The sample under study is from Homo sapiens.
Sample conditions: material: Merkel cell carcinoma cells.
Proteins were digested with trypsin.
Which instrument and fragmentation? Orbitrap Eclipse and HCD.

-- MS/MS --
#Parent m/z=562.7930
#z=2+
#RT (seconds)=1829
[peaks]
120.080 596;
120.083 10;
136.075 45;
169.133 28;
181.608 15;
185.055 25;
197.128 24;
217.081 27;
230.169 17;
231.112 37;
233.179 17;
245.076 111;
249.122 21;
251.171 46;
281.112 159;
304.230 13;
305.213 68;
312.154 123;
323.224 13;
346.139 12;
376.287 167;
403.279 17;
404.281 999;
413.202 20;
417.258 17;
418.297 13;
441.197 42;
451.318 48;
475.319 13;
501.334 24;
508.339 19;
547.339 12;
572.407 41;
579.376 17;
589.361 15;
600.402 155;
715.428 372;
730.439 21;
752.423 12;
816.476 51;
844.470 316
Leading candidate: (+304.21)-VPVDEFD
How sure: 90%
PTMs: a TMTpro tag on the N-terminus
Calculated monoisotopic mass: 1123.5722 Da
Precursor error: -0.7 ppm
Backbone bonds with an ion: 5 of 6
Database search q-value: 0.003
Source protein: ATP-dependent RNA helicase DDX1 (DDX1, Q92499)
Precursor neutral mass: 1123.571 Da
Specificity: one end was not made by the enzyme
Order not fixed by the main ion series: F6-D7
Ion assignments:
ion	m/z
immonium F	120.08
int(PV-CO)	169.13
int(PV)	197.13
int(DE-CO)	217.08
int(DE)	245.08
y2	281.11
intact tag	305.21
int(PVD)	312.15
a1	376.29
b1	404.28
int(PVDE)	441.20
b2	501.33
a3	572.41
b3	600.40
b4	715.43
a5	816.48
b5	844.47